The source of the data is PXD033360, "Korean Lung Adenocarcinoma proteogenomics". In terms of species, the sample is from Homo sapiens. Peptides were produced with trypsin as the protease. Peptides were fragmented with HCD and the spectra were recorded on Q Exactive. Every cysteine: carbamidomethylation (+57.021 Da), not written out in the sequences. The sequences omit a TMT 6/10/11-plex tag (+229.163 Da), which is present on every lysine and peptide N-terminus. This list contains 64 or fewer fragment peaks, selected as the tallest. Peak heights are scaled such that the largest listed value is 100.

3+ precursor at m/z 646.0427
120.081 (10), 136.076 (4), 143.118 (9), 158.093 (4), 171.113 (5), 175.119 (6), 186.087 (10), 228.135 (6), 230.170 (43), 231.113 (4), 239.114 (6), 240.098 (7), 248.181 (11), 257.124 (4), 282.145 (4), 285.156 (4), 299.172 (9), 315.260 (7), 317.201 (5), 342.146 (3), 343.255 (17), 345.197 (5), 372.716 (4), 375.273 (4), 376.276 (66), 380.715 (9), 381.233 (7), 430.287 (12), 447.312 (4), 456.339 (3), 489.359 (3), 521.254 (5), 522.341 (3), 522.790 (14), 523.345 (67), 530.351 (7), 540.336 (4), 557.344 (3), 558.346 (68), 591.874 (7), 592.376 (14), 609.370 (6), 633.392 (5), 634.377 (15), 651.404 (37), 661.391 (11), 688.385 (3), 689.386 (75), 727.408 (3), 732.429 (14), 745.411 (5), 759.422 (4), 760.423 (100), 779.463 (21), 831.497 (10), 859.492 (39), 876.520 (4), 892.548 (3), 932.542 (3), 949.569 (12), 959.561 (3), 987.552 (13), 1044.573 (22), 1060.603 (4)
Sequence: LSQMAVQGLQQFK - 0.99
Theoretical neutral mass: 1935.1017 Da
Bond coverage: 12 of 12
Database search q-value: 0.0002
Protein match: Translocation protein SEC63 homolog (SEC63, Q9UGP8)
Organism: Homo sapiens
Order not shown by the fragments: none
Fragment ions: 120.081 Imm-F; 143.118 int(AV-CO); 158.093 int(QG-CO); 171.113 int(AV); 186.087 int(QG); 228.135 int(VQ); 230.170 cleaved tag; 257.124 int(QQ); 285.156 int(VQG); 299.172 int(AVQ); 315.260 a1; 343.255 b1; 376.276 y1; 430.287 b2; 523.345 y2; 530.351 a3; 540.336 b3-H2O; 558.346 b3; 633.392 y3-H2O; 634.377 y3-NH3; 651.404 y3; 661.391 a4; 689.386 b4; 732.429 a5; 745.411 y11-NH3 2+; 760.423 b5; 779.463 y4; 831.497 a6; 859.492 b6; 892.548 y5; 932.542 y6-NH3; 949.569 y6; 959.561 a7; 987.552 b7; 1044.573 b8; 1060.603 y7-NH3